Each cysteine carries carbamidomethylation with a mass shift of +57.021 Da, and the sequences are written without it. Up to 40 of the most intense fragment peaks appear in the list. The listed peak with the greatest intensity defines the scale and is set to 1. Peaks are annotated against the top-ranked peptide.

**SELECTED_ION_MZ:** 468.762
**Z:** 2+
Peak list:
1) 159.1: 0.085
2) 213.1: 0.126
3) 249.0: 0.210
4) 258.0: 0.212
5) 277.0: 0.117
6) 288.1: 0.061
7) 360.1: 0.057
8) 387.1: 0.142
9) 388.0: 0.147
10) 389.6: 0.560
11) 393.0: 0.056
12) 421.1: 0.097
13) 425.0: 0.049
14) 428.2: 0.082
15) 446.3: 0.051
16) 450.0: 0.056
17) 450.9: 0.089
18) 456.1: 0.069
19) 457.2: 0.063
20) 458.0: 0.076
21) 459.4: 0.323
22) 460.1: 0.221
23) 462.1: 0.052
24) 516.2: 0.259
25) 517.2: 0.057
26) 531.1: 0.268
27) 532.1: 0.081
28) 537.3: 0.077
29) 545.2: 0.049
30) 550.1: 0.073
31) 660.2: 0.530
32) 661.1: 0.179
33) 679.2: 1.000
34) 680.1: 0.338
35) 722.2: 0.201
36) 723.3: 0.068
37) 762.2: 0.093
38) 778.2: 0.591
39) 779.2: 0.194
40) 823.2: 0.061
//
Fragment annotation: y2 +LR 288.1, y3 +V 387.1, y4 +E 516.2, y5 +Y 679.2, y6 +V 778.2, y6^2+ 389.6, y7^2+ +A 425.0, b2 +SA 159.1, b3 +V 258.0, b4 +Y 421.1, b5 +E 550.1, b7 +VL 762.2, a4 393.0, p-H2O^2+ 459.4, y4 M+1 517.2, y5 M+1 680.1, y6 M+1 779.2
Sequence: SAVYEVLR, very strong, 99%
Modified residues: none; Calculated mass: 935.5076 Da; Bond coverage: 7 of 7; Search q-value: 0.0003; Order not fixed by the main ion series: none

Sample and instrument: In terms of species, the sample is from Ceratopteris richardii. Native protein complexes of fern (Ceratopteris richardii) frond extract were separated by size exclusion chromatography to profile co-fractionating proteins. Runs are consecutive fractions of a single separation, with no treatment comparison. Recorded for this sample: run type: fraction series; material: frond extract; extract: native extract, size exclusion chromatography. The protease here was trypsin. The instrument in this experiment was Orbitrap Fusion. Fragments were measured at unit resolution, so match them within 0.5 m/z.